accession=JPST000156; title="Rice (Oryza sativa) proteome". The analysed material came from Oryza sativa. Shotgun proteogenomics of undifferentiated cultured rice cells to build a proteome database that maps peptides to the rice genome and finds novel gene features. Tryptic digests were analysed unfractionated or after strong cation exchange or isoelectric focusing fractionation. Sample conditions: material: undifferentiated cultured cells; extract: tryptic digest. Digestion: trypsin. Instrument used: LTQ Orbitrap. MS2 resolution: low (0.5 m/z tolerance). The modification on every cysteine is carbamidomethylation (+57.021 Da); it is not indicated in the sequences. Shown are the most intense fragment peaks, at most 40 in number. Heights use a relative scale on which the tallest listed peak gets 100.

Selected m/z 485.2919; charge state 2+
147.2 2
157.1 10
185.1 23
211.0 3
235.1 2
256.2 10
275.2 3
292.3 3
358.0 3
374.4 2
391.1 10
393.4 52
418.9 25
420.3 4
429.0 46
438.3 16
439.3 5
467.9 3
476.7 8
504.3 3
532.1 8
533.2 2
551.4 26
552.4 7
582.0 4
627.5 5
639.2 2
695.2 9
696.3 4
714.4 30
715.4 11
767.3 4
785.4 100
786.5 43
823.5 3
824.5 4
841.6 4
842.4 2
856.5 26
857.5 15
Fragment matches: y1 147.2 | a2 157.1 | b2 185.1 | b3 256.2 | y2 275.2 | y6^2 393.4 | y3-18 420.3 | y7^2 429.0 | y3 438.3 | y3 13C 439.3 | a5 504.3 | b5 532.1 | b5 13C 533.2 | y4 551.4 | y4 13C 552.4 | b6 695.2 | b6 13C 696.3 | y5 714.4 | y5 13C 715.4 | y6-18 767.3 | y6 785.4 | y6 13C 786.5 | b7 823.5 | y7 856.5 | y7 13C 857.5
Possible identities:
#1 IAAYIYKK [0.99]
Modified residues: none
Molecular formula: C48H76N10O11
Mass error: -0.3 ppm
Backbone bonds with an ion: 7 of 7
Measured neutral mass: 968.569 Da
Order not shown by the fragments: none